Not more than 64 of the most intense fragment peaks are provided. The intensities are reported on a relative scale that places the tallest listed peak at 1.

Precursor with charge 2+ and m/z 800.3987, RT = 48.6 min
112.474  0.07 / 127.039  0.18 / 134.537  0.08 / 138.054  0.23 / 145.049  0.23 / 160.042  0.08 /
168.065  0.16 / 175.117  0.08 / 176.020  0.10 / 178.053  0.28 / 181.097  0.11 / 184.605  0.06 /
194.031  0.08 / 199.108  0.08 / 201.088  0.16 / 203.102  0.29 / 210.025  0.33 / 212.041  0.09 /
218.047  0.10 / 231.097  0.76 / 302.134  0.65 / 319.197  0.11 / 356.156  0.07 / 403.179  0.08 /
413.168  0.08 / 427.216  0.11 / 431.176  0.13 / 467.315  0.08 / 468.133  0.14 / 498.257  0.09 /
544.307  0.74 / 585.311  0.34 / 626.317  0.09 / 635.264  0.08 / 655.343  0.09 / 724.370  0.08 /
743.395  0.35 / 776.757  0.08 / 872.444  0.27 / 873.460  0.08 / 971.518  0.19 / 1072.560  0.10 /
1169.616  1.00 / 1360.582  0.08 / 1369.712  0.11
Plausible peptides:
1. TEAEPTVEAQPQATK [0.99]
Mods: none
Elemental formula: C67H110N18O27
Calculated monoisotopic mass: 1598.7788 Da
Mass error: +2.5 ppm
Explained intensity: 66%
Backbone bonds with an ion: 9 of 14
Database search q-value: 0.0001
Protein's organism: Drosophila melanogaster
Measured neutral mass: 1598.783 Da
Order not shown by the fragments: T1-E2, A9-Q10, P11-Q12, A13-K15
Assignments: internal-PT-H2O at 181.10, internal-PT at 199.11, internal-EA at 201.09, a2 at 203.10, b2 at 231.10, b3 at 302.13, y3 at 319.20, a4 at 403.18, b4-H2O at 413.17, internal-EPTV at 427.22, b4 at 431.18, internal-PTVEA at 498.26, y5 at 544.31, y11²⁺ at 585.31, internal-PTVEAQ at 626.32, y6-NH3 at 655.34, y7 at 743.40, y8 at 872.44, y9 at 971.52, y10 at 1072.56, y11 at 1169.62

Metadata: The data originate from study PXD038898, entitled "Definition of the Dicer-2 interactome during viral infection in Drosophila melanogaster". The sample material stems from Drosophila melanogaster. Experimental condition: material: whole adult flies; extract: anti-GFP immunoprecipitate. For digestion, trypsin was used. Acquired on Q Exactive.